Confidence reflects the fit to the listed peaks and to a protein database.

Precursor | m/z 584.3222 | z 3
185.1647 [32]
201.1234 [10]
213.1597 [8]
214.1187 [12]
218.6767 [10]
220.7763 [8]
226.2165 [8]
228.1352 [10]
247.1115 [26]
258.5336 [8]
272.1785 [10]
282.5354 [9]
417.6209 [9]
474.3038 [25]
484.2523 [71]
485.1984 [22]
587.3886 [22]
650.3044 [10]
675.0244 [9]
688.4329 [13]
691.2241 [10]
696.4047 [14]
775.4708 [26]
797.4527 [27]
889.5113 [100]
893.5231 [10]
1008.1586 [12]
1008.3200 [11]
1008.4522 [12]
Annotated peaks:
474.3038,y4
587.3886,y5
688.4329,y6
775.4708,y7
889.5113,y8
650.3044,b6
First choice: MTGFVNIVNSTLSVLR
ID confidence: 0.90
Lower-ranked matches: none
Explained intensity: 35%; Observed mass: 1749.945 Da

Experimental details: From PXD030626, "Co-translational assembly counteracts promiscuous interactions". Species: Saccharomyces cerevisiae. Recorded for this sample: material: affinity pull-down eluate. Digestion enzyme: trypsin. Acquired on Orbitrap Fusion Lumos. Processing: isotope clusters collapsed and converted to charge 1; other peaks left as measured.